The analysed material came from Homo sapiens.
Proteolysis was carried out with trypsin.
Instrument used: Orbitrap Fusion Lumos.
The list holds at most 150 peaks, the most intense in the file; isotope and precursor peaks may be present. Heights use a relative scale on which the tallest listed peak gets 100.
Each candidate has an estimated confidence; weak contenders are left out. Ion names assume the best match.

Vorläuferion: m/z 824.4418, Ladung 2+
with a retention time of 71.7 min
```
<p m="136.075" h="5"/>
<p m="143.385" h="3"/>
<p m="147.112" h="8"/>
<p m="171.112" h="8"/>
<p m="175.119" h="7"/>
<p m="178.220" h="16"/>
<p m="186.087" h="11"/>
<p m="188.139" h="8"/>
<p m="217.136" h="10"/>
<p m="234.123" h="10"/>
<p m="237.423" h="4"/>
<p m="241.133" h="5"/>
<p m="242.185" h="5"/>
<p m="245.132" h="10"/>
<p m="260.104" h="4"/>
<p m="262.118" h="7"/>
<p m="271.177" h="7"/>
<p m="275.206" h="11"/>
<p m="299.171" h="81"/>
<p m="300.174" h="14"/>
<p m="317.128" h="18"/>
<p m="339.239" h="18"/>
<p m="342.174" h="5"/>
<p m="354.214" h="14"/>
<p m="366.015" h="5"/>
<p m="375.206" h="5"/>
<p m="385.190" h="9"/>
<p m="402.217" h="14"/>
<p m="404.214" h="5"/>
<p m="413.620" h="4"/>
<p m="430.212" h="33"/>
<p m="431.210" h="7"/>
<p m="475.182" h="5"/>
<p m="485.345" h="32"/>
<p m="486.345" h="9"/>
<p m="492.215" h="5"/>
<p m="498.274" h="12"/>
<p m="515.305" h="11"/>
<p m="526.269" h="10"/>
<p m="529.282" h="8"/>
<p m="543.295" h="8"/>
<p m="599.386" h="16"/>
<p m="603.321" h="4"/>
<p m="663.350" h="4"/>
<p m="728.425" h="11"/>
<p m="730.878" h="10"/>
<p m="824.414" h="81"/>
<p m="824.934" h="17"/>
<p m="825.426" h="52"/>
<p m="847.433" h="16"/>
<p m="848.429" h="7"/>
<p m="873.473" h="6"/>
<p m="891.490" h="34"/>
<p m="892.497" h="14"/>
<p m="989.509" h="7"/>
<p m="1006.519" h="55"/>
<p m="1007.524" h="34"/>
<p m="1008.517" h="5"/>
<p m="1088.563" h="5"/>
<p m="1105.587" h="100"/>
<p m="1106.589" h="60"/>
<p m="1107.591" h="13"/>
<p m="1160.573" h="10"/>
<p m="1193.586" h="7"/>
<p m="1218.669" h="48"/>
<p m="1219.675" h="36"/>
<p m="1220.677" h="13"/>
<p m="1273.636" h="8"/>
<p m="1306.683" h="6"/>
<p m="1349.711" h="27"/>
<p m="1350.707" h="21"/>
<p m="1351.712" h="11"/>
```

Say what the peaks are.
147.112 [y(1)+ +K], 275.206 [y(2)+ +K], 485.345 [y(4)+ +PL], 599.386 [y(5)+ +N], 728.425 [y(6)+ +E], 891.490 [y(7)+ +Y], 1006.519 [y(8)+ +D], 1105.587 [y(9)+ +V], 1218.669 [y(10)+ +I], 1349.711 [y(11)+ +M], 171.112 [b(2)+ +LG], 299.171 [b(3)+ +Q], 430.212 [b(4)+ +M], 543.295 [b(5)+ +I], 873.473 [y(7)-H2O+], 1088.563 [y(9)-NH3+], 730.878 [y(12)-NH3++], 526.269 [b(5)-NH3+], 271.177 [a(3)+], 402.217 [a(4)+], 186.087 [int. GQ], 217.136 [int. MI-CO], 242.185 [int. LK], 245.132 [int. MI], 260.104 [int. QM], 317.128 [int. GQM], 339.239 [int. PLK], 136.075 [Y immonium], 300.174 [b(3)+ isotope], 486.345 [y(4)+ isotope], 892.497 [y(7)+ isotope], 1007.524 [y(8)+ isotope], 1106.589 [y(9)+ isotope], 1107.591 [y(9)+ 2nd isotope], 1219.675 [y(10)+ isotope], 1220.677 [y(10)+ 2nd isotope], 1350.707 [y(11)+ isotope], 1351.712 [y(11)+ 2nd isotope]

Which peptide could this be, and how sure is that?
LGQMIVDYENPLKK 99%

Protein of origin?
Nck-associated protein 1 (NCKAP1, Q9Y2A7), residues 178 to 191.

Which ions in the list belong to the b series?
b2, b3, b4 and b5.

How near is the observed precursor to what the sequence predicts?
The deviation from the calculated m/z of 824.4424 is -0.7 ppm.